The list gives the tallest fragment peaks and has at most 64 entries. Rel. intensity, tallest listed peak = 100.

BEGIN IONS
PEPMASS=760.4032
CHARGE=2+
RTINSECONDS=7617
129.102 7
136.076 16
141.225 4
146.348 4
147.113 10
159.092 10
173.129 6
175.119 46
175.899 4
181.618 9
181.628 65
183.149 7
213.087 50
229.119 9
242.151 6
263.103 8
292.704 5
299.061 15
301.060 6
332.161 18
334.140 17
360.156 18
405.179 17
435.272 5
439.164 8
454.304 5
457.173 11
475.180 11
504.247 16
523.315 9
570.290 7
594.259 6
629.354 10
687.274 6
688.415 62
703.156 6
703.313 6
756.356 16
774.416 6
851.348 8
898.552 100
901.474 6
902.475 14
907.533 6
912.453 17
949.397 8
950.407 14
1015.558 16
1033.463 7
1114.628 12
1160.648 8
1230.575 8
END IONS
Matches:
- S(+27.99)FPDFPIPGVLFR, uncertain, 50%
- (+27.99)-SFPDFPIPGVLFR, outside chance, 35%
Localization is not certain.
Precursor neutral mass: 1518.792 Da
Identified fragments for the leading candidate: y1 at 175.12 | y3 at 435.27 | y6 at 688.42 | y8 at 898.55 | y9 2+ at 523.32 | y10 at 1160.65 | y11 2+ at 629.35 | b2 at 263.10 | b3 at 360.16 | b4 at 475.18 | b4-H2O at 457.17 | a3 at 332.16 | int(PDFPI) at 570.29

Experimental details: Sample origin: Cricetulus griseus. Cells treated briefly with cycloheximide, pelleted, RIPA lysis with sonication, semi-automated SP3 tryptic digestion; nano-LC C18 (50 cm PepMap) 140 min gradient, Orbitrap Eclipse positive-mode DDA with HCD, Orbitrap MS2. Recorded for this sample: strain: CHO-K1GS (non-antibody producing); material: cell pellet; medium: CD FortiCHO with 4 mM L-glutamine; treatment: cycloheximide before harvest; dose: 100 µg/ml for 5 min; time: 96 h (exponential phase). Peptides were produced with trypsin as the protease. Spectra were acquired by HCD fragmentation; the instrument was Orbitrap Eclipse.